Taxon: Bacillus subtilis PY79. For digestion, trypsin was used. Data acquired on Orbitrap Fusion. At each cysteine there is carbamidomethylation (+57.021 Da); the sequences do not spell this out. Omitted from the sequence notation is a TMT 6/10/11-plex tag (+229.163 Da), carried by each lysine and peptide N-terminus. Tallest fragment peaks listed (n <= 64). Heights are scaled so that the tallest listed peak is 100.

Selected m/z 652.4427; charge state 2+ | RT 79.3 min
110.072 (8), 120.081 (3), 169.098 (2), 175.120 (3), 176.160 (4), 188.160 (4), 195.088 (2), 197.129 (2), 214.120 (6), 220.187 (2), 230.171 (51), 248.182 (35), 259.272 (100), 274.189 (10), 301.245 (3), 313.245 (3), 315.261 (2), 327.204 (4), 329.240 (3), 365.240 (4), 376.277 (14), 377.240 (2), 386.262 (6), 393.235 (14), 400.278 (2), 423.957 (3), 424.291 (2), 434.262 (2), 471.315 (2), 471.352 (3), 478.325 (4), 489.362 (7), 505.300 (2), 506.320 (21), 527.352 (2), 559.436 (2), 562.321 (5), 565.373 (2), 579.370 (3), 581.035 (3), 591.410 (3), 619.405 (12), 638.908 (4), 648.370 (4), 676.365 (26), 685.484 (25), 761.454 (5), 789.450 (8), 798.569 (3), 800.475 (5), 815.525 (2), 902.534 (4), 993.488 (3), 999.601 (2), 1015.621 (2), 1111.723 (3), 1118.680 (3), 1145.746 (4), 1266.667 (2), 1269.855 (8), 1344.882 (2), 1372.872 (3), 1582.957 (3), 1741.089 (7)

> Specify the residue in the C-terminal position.
That is lysine (K).

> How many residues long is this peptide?
Residues: 7.

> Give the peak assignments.
230.171 is tag ion; 365.240 is a1; 376.277 is y1; 393.235 is b1; 471.352 is y2-H2O; 478.325 is a2; 489.362 is y2; 506.320 is b2; 591.410 is a3; 619.405 is b3; 685.484 is y4; 798.569 is y5; 815.525 is b5

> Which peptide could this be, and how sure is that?
YLIPVIK 0.99

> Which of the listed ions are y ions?
y1, y2, y4 and y5.